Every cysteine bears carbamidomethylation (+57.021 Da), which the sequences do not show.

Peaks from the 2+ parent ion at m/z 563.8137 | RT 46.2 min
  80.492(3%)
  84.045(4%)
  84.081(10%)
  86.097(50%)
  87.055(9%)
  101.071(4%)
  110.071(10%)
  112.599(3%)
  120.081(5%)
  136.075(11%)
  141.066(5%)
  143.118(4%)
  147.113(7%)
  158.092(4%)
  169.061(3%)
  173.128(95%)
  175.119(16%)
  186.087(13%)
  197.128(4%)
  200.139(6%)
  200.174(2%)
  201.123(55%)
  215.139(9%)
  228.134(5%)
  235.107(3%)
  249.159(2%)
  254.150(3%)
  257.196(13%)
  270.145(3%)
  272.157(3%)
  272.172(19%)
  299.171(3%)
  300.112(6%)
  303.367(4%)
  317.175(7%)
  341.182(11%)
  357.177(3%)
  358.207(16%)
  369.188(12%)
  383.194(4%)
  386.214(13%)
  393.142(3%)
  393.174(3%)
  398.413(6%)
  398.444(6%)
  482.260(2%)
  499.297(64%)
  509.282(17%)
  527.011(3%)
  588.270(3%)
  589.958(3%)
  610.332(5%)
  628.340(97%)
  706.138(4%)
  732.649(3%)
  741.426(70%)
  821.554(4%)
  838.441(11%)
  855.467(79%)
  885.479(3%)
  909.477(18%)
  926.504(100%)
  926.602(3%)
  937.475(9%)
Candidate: SLANLEINPR
How sure: very high
Not ruled out: -
PTMs: none; Molecular formula: C48H83N15O16; Monoisotopic mass: 1125.6142 Da; Precursor mass error: -1.2 ppm; Intensity explained: 78%; Backbone bonds with an ion: 7 of 9; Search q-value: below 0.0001; Protein: Phosphorylase b kinase regulatory subunit (A0A3Q0KRG1); Residues: 918-927; Organism: Schistosoma mansoni; Residues whose order the peaks leave open: S1-L2, N4-L5
Assignments:
  80.492(3%) <unknown>
  84.045(4%) <Imm-E-H2O>
  84.081(10%) <unknown>
  86.097(50%) <Imm-L/I>
  87.055(9%) <Imm-N>
  101.071(4%) <unknown>
  110.071(10%) <unknown>
  112.599(3%) <unknown>
  120.081(5%) <unknown>
  136.075(11%) <unknown>
  141.066(5%) <unknown>
  143.118(4%) <unknown>
  147.113(7%) <unknown>
  158.092(4%) <y1-NH3>
  169.061(3%) <unknown>
  173.128(95%) <a2>
  175.119(16%) <y1>
  186.087(13%) <internal AN>
  197.128(4%) <unknown>
  200.139(6%) <internal NL-CO>
  200.174(2%) <unknown>
  201.123(55%) <b2>
  215.139(9%) <unknown>
  228.134(5%) <internal NL>
  235.107(3%) <unknown>
  249.159(2%) <unknown>
  254.150(3%) <b3-H2O>
  257.196(13%) <unknown>
  270.145(3%) <unknown>
  272.157(3%) <b3>
  272.172(19%) <y2>
  299.171(3%) <internal LAN>
  300.112(6%) <unknown>
  303.367(4%) <unknown>
  317.175(7%) <unknown>
  341.182(11%) <unknown>
  357.177(3%) <internal NLE>
  358.207(16%) <unknown>
  369.188(12%) <y3-NH3>
  383.194(4%) <unknown>
  386.214(13%) <y3>
  393.142(3%) <unknown>
  393.174(3%) <unknown>
  398.413(6%) <unknown>
  398.444(6%) <unknown>
  482.260(2%) <b5-NH3>
  499.297(64%) <b5>
  509.282(17%) <unknown>
  527.011(3%) <unknown>
  588.270(3%) <unknown>
  589.958(3%) <unknown>
  610.332(5%) <y5-H2O>
  628.340(97%) <b6>
  706.138(4%) <unknown>
  732.649(3%) <unknown>
  741.426(70%) <b7>
  821.554(4%) <unknown>
  838.441(11%) <b8-NH3>
  855.467(79%) <b8>
  885.479(3%) <unknown>
  909.477(18%) <y8-NH3>
  926.504(100%) <y8>
  926.602(3%) <unknown>
  937.475(9%) <unknown>

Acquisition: Sample from Schistosoma mansoni. Conditions of this sample: material: esophageal fragment of adult worm; time: adult, 45 days after mouse infection. The digestion used trypsin. Spectra were acquired on Q Exactive HF.